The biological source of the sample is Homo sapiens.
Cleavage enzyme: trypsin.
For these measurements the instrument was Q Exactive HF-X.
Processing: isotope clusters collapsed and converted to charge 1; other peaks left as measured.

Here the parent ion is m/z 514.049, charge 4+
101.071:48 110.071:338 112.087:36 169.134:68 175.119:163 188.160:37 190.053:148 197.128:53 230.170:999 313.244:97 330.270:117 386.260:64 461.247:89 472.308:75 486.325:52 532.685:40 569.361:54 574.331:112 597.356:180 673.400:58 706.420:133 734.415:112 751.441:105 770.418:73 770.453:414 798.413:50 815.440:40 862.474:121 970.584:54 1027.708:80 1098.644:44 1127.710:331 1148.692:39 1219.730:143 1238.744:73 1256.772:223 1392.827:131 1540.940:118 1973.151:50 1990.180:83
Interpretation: (ac)-M(ox)NK(tmt)HQK(tmt)PVLTGQR (99%)
Molecular formula: C83[13C]8H155N25[15N]2O24S
Theoretical neutral mass: 2052.1668 Da
Share of listed intensity explained: 69%
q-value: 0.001
From protein: eIF5-mimic protein 1 (BZW2, Q9Y6E2)
Location: 1-13
Taxon: Homo sapiens
Residues the ladder does not order: N2-K3, T10-Q12
Fragment matches:
| m/z | ion |
|---|---|
| 175.119 | y1 |
| 461.247 | y4 |
| 574.331 | y5 |
| 673.400 | y6 |
| 770.453 | y7 |
| 1127.710 | y8 |
| 1392.827 | y10 |
| 190.053 | b1 |
| 798.413 | b4 |
| 1238.744 | y9-NH3 |
| 597.356 | b3-CH4SO |
| 734.415 | b4-CH4SO |
| 862.474 | b5-CH4SO |
| 1219.730 | b6-CH4SO |
| 770.418 | a4 |
| 101.071 | imm. Q |
| 110.071 | imm. H |
| 112.087 | imm. R-NH3 |
| 230.170 | intact tag |